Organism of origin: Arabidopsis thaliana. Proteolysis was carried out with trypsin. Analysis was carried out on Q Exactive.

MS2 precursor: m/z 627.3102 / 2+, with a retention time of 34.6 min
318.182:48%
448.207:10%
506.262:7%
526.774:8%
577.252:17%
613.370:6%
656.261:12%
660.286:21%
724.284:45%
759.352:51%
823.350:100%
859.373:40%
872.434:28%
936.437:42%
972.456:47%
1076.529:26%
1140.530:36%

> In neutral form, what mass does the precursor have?
1252.606 Da, obtained as 2 × (m/z − 1.00728).

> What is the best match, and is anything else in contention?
{"LGFIVM(+15.99)EDEGK": 0.99}

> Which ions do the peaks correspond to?
y4	448.207
y5	577.252
y6	724.284
y7	823.350
y8	936.437
y10	1140.530
b3	318.182
y6-CH4SO	660.286
y7-CH4SO	759.352
y8-CH4SO	872.434
y10-CH4SO	1076.529
b6-CH4SO	613.370